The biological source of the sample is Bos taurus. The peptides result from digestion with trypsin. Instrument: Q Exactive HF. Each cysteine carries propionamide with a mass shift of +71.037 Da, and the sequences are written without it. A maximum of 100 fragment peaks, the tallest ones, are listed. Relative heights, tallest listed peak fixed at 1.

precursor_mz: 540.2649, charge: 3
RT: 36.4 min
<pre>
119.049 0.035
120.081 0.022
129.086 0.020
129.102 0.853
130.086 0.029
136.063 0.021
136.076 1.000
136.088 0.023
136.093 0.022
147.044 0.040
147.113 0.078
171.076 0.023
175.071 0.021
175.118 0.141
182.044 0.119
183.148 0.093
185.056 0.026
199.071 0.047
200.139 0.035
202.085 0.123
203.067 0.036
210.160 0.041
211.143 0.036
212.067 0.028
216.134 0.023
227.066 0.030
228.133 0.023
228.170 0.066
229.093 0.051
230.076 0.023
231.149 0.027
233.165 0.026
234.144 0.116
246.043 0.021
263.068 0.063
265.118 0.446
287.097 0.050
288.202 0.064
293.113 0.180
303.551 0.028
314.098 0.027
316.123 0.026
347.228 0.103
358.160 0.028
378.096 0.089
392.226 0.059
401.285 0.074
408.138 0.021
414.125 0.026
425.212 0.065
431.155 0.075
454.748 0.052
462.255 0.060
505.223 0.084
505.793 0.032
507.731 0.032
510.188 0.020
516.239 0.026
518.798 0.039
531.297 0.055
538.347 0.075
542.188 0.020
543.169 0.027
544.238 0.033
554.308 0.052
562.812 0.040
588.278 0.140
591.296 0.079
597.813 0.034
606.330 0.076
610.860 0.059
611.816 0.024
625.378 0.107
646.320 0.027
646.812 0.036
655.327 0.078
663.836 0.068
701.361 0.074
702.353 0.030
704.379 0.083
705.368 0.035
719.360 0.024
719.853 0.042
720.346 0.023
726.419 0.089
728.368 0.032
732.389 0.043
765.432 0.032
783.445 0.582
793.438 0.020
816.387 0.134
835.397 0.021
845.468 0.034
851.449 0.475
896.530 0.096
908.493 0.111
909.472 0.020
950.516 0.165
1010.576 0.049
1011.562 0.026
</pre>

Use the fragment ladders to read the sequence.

Charge 3+ and m/z 540.2649 put the neutral mass of the precursor at 1617.773 Da.

y ladder (C-terminus first), start = water + proton (19.018):
y1 175.118: +156.100 = R
y2 288.202: +113.084 = L/I
y3 401.285: +113.083 = L/I
y4 538.347: +137.062 = H
y5 625.378: +87.031 = S
y6 726.419: +101.041 = T
y7 783.445: +57.026 = G
y8 896.530: +113.085 = L/I
y9 1010.576: +114.046 = N
The gap from the last y ion to the whole peptide (MH+) is 608.20, which corresponds to an unassigned stretch

b series read N-terminus first; origin at a proton (1.007):
b2 293.113: +292.106 = possibly E + Y
b3 408.138: +115.025 = maybe D

The complement of y 1010.576 lies 201.07 from b 408.138: possibly N + S

These steps get as far as [gap 292.106][gap 115.025][gap 201.07]NLGTSHLLR, leaving the gaps open. I and L are not distinguished.

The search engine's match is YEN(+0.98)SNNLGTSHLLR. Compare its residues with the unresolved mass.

Gap 292.106 -> YE (292.106)
Gap 115.025 -> N(+0.98) (115.027)
Gap 201.07 -> SN (201.075)
Calculated mass 1617.775 Da; observed 1617.773 Da.

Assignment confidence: 99%
Peak labels:
- y1, 175.118
- y2, 288.202
- y3, 401.285
- y4, 538.347
- y5, 625.378
- y6, 726.419
- y7, 783.445
- y7(2+), 392.226
- y8, 896.530
- y9, 1010.576
- y9(2+), 505.793
- y10(2+), 562.812
- y11(2+), 606.330
- y12(2+), 663.836
- y13(2+), 728.368
- b2, 293.113
- b3, 408.138
- y2-17(2+), 136.093
- y7-18, 765.432
- y10-17(2+), 554.308
- y11-17(2+), 597.813
- y12-17(2+), 655.327
- y13-18(2+), 719.360
- y13-17(2+), 719.853
- a2, 265.118
- int N(+0.98)S-28, 175.071
- int N(+0.98)S-18, 185.056
- int NL-28, 200.139
- int N(+0.98)S, 203.067
- int NL, 228.133
- int NN, 229.093
- int SNN, 316.123
- immonium Y, 136.076